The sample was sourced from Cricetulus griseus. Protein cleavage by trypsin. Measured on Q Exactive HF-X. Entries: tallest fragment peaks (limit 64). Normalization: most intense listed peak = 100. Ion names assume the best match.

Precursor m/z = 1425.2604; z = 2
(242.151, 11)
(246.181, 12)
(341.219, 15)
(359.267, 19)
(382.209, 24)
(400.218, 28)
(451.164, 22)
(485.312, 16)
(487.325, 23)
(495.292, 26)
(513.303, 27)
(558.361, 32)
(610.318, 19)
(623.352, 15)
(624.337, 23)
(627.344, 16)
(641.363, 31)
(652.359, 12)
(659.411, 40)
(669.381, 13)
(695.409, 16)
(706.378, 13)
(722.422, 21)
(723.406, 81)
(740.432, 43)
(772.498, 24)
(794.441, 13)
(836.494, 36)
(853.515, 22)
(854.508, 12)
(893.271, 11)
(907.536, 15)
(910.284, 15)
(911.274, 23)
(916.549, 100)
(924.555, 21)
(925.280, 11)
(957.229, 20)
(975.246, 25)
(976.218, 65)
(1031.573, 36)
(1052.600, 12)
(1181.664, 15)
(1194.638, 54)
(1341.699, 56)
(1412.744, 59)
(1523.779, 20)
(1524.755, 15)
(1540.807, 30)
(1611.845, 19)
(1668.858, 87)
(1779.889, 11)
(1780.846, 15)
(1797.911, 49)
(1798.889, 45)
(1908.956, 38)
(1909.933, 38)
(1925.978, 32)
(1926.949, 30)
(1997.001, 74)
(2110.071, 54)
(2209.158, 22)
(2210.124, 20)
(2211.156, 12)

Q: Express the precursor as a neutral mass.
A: 2848.506 Da, found by subtracting 1.00728 from the m/z and multiplying the difference by 2.

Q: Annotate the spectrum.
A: 246.18 is y2; 359.27 is y3; 487.33 is y4; 558.36 is y5; 659.41 is y6; 772.50 is y7; 916.55 is y9; 1031.57 is y10; 1194.64 is y11; 1341.70 is y12; 1412.74 is y13; 1540.81 is y14; 1611.85 is y15; 1668.86 is y16; 1797.91 is y17; 1925.98 is y18; 1997.00 is y19; 2110.07 is y20; 2209.16 is y21; 400.22 is b4; 513.30 is b5; 641.36 is b6; 740.43 is b7; 853.52 is b8; 924.56 is b9; 1052.60 is b10; 1181.66 is b11; 1523.78 is y14-NH3; 1779.89 is y17-H2O; 1908.96 is y18-NH3; 382.21 is b4-H2O; 495.29 is b5-H2O; 623.35 is b6-H2O; 624.34 is b6-NH3; 722.42 is b7-H2O; 723.41 is b7-NH3; 836.49 is b8-NH3; 907.54 is b9-NH3; 485.31 is a5; 242.15 is internal-LQ; 341.22 is internal-LQV

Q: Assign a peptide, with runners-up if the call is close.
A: LANTLQVLAQEGAQAFYN[Deamidated]GSLTAQIVK (confident)

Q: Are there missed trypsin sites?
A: Zero missed sites.

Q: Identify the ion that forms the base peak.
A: It is y9 at m/z 916.549: the last 9 residues (GSLTAQIVK), charge 1+.

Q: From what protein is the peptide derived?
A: Glutathione hydrolase (Ggt1, G3HY25), residues 212 to 238.